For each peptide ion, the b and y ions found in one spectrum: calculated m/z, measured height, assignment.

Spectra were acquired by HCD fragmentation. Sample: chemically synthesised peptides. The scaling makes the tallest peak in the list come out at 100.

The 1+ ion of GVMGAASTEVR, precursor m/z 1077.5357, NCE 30
175.119 = 87 = y1; 274.187 = 100 = y2; 416.196 = 10 = b5;
487.233 = 23 = b6; 504.278 = 8 = y4; 574.265 = 14 = b7;
804.356 = 14 = b9

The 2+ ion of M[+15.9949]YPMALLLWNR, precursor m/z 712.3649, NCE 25
175.119 = 1 = y1; 289.162 = 5 = y2; 311.106 = 40 = b2;
408.159 = 3 = b3; 475.241 = 14 = y3; 539.199 = 3 = b4;
557.315 = 63 = y9^2+; 588.325 = 15 = y4; 610.236 = 5 = b5;
638.847 = 3 = y10^2+; 701.409 = 15 = y5; 723.320 = 6 = b6;
814.493 = 13 = y6; 836.404 = 5 = b7; 885.531 = 14 = y7;
949.489 = 4 = b8; 1016.571 = 6 = y8; 1113.624 = 100 = y9;
1135.568 = 1 = b9; 1276.687 = 2 = y10

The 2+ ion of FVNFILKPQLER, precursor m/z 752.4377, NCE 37
175.119 = 29 = y1; 247.144 = 36 = b2; 304.162 = 3 = y2;
361.187 = 77 = b3; 385.730 = 3 = y6^2+; 417.246 = 4 = y3;
442.272 = 1 = y7^2+; 498.814 = 1 = y8^2+; 508.255 = 15 = b4;
545.304 = 3 = y4; 572.348 = 5 = y9^2+; 621.340 = 3 = b5;
629.369 = 5 = y10^2+; 642.357 = 100 = y5; 678.904 = 2 = y11^2+;
770.452 = 41 = y6; 883.536 = 80 = y7; 996.620 = 37 = y8;
1143.688 = 16 = y9; 1257.731 = 22 = y10

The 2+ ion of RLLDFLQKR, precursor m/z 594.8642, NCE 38
175.119 = 100 = y1; 270.192 = 4 = b2; 303.214 = 7 = y2;
383.277 = 5 = b3; 431.272 = 3 = y3; 498.303 = 73 = b4;
516.814 = 3 = y8^2+; 544.357 = 5 = y4; 645.372 = 23 = b5;
691.425 = 72 = y5; 758.456 = 25 = b6; 806.452 = 15 = y6;
886.515 = 21 = b7; 919.536 = 26 = y7; 1014.609 = 27 = b8;
1032.620 = 25 = y8

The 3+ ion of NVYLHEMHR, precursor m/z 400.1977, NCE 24
175.119 = 9 = y1; 214.119 = 9 = b2; 222.113 = 2 = y3^2+;
286.634 = 1 = y4^2+; 312.178 = 5 = y2; 355.164 = 60 = y5^2+;
411.706 = 54 = y6^2+; 443.218 = 10 = y3; 493.237 = 100 = y7^2+;
542.771 = 23 = y8^2+; 572.261 = 20 = y4; 709.320 = 20 = y5;
822.404 = 3 = y6

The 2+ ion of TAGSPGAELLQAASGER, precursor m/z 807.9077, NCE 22
173.092 = 4 = b2; 175.119 = 2 = y1; 230.114 = 2 = b3;
317.146 = 17 = b4; 361.183 = 4 = y3; 414.198 = 1 = b5;
448.215 = 8 = y4; 519.252 = 6 = y5; 542.257 = 4 = b7;
590.289 = 9 = y6; 649.839 = 100 = y13^2+; 671.299 = 3 = b8;
693.355 = 8 = y14^2+; 718.348 = 11 = y7; 721.865 = 14 = y15^2+;
757.384 = 2 = y16^2+; 784.384 = 4 = b9; 831.432 = 9 = y8;
897.468 = 4 = b10; 944.516 = 7 = y9; 1025.526 = 3 = b11;
1073.559 = 6 = y10; 1096.563 = 2 = b12; 1144.596 = 2 = y11;
1167.600 = 2 = b13; 1201.617 = 3 = y12; 1298.670 = 20 = y13;
1442.723 = 1 = y15

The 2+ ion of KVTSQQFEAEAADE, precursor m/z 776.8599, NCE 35
148.060 = 67 = y1; 228.171 = 9 = b2; 263.087 = 100 = y2;
329.218 = 17 = b3; 334.124 = 16 = y3; 405.162 = 10 = y4;
410.222 = 5 = b7^2+; 416.250 = 5 = b4; 474.743 = 14 = b8^2+;
510.261 = 15 = b9^2+; 544.309 = 13 = b5; 672.367 = 28 = b6;
819.436 = 29 = b7; 948.479 = 38 = b8; 1019.516 = 37 = b9;
1148.558 = 24 = b10; 1219.595 = 8 = b11